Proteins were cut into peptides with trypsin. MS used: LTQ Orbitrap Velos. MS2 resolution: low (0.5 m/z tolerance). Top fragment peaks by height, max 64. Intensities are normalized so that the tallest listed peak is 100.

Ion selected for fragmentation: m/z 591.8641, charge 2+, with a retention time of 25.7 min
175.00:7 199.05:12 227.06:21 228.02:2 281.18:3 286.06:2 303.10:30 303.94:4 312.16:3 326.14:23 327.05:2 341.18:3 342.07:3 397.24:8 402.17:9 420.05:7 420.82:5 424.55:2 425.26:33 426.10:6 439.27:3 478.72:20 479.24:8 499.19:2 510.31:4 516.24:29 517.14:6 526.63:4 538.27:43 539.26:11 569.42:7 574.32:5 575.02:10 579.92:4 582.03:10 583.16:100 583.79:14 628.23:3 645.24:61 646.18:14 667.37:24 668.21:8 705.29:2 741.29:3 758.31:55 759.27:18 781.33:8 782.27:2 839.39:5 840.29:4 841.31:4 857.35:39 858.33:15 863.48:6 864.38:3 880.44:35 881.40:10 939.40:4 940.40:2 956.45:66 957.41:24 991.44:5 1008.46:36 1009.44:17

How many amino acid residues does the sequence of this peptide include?
A total of 10 residues.

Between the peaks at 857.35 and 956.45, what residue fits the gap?
The gap comes to 99.10. The residue that fits is valine (V), residue mass 99.07.

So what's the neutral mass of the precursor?
M = (m/z − 1.00728) × 2 = 1181.714 Da.

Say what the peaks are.
175.00 = y(1); 199.05 = a(2); 227.06 = b(2); 286.06 = y(2)-17; 303.10 = y(2); 326.14 = b(3); 397.24 = a(4); 402.17 = y(3); 425.26 = b(4); 426.10 = b(4) isotope; 478.72 = y(8)^2+; 499.19 = y(4)-17; 510.31 = a(5); 516.24 = y(4); 517.14 = y(4) isotope; 538.27 = b(5); 539.26 = b(5) isotope; 583.16 = parent-18^2+; 583.79 = parent-17^2+; 628.23 = y(5)-17; 645.24 = y(5); 646.18 = y(5) isotope; 667.37 = b(6); 668.21 = b(6) isotope; 741.29 = y(6)-17; 758.31 = y(6); 759.27 = y(6) isotope; 781.33 = b(7); 782.27 = b(7) isotope; 839.39 = y(7)-18; 857.35 = y(7); 858.33 = y(7) isotope; 863.48 = b(8)-17; 864.38 = b(8)-17 isotope; 880.44 = b(8); 881.40 = b(8) isotope; 939.40 = y(8)-17; 940.40 = y(8)-17 isotope; 956.45 = y(8); 957.41 = y(8) isotope; 991.44 = b(9)-17; 1008.46 = b(9); 1009.44 = b(9) isotope

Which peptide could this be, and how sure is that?
IIVVLENVQR
Probability correct: 0.99